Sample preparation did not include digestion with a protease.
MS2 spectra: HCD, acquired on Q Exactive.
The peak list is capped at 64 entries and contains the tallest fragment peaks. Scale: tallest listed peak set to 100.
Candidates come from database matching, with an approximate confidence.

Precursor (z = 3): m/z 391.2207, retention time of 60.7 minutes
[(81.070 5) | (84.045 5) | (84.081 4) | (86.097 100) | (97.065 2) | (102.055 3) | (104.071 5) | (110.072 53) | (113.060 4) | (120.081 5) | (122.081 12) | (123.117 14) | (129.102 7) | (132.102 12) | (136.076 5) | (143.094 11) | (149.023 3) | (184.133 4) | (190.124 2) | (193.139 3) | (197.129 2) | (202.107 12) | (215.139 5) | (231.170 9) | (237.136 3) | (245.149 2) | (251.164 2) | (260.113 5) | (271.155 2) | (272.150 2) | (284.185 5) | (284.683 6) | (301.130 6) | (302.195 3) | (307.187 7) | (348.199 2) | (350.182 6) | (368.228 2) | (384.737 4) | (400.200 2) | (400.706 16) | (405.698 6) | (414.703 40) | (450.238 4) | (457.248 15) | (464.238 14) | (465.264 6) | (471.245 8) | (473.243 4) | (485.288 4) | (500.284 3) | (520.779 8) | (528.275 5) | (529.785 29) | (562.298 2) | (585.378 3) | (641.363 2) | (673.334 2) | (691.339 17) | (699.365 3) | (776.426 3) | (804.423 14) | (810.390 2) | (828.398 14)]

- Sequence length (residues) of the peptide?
  The peptide is 9 residues long.

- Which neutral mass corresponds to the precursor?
  It is 1170.640 Da, since (m/z − 1.00728) × 3 gives that value.

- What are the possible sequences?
  LERELYHVI
Probability: 99%
Other possibilities: none in contention

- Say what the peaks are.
  132.102: y1, 231.170: y2, 368.228: y3, 465.264: y7^2+, 529.785: y8^2+, 528.275: b4, 641.363: b5, 804.423: b6, 471.245: b7^2+, 520.779: b8^2+, 215.139: a2, 500.284: a4, 776.426: a6, 237.136: internal-HV, 301.130: internal-YH, 400.200: internal-YHV, 562.298: internal-RELY, 84.045: imm(E-H2O), 86.097: imm(L/I), 102.055: imm(E), 110.072: imm(H), 136.076: imm(Y)

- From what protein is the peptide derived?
  DNA-directed RNA polymerase II subunit RPB1 (POLR2A, P24928), residues 1378 to 1386.